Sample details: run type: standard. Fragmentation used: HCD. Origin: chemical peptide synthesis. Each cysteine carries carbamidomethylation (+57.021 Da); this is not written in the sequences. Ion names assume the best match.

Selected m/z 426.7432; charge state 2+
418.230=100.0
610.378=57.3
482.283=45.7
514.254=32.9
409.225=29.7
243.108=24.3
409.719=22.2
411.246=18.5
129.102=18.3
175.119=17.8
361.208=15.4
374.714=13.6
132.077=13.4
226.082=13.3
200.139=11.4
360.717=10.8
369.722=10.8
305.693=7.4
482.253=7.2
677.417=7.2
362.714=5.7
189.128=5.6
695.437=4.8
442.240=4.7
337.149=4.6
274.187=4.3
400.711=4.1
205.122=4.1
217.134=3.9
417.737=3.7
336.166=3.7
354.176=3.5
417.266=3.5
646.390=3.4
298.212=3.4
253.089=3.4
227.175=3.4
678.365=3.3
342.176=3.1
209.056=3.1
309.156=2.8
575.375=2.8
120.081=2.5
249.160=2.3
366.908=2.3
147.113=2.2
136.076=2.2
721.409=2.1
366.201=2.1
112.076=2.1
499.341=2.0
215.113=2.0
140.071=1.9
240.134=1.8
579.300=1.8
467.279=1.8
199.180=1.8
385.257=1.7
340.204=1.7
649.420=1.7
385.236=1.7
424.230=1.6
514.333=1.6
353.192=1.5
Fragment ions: 175.119: y1, 274.187: y2, 411.246: y3, 482.283: y4, 610.378: y5, 305.693: y5++, 369.722: y6++, 243.108: b2, 442.240: b4, 579.300: b5, 678.365: b6, 721.409: y6-NH3, 361.208: y6-NH3++, 226.082: b2-NH3, 353.192: b3-H2O, 354.176: b3-NH3, 424.230: b4-H2O, 215.113: a2, 417.737: prec-H2O++, 418.230: prec-NH3++, 200.139: int. KA
Leading candidate: NQKAHVR
Reliability: 99%
Modified residues: none | Mass error: -0.9 ppm | Matched intensity: 58% | Cleavages seen: 6 of 6 | Observed mass: 851.472 Da | Residues the ladder does not order: none